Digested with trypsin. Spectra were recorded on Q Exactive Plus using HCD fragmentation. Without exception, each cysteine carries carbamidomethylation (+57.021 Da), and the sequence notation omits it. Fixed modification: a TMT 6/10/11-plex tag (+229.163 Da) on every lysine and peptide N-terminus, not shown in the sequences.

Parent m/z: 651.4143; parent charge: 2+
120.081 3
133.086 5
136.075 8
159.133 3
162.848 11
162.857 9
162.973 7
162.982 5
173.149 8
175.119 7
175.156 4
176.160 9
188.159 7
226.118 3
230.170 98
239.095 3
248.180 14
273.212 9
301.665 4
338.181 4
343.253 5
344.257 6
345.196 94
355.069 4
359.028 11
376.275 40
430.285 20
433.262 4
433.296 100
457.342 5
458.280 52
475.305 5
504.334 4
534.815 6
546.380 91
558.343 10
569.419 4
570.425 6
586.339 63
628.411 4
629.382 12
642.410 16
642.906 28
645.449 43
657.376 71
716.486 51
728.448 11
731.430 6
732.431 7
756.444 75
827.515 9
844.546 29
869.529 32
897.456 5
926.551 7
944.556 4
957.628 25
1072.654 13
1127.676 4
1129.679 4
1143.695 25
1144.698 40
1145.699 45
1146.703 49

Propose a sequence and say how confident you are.
DLQAVIGK
Confidence: 0.99
Close rivals: none

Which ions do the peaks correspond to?
- 230.170: tag ion
- 345.196: b1
- 376.275: y1
- 430.285: a2
- 433.296: y2
- 458.280: b2
- 546.380: y3
- 558.343: a3
- 586.339: b3
- 629.382: a4
- 642.410: p-18^2+
- 645.449: y4
- 657.376: b4
- 716.486: y5
- 728.448: a5
- 756.444: b5
- 827.515: y6-17
- 844.546: y6
- 869.529: b6
- 926.551: b7
- 957.628: y7

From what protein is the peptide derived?
Tryptophan synthase beta chain (trpB, A0ABX6NHZ3), residues 208 to 215.

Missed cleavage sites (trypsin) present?
There are none.

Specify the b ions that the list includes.
b1, b2, b3, b4, b5, b6 and b7.

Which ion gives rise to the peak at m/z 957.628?
Assignment for m/z 957.628: y7, i.e. the last 7 residues (LQAVIGK), charge 1+.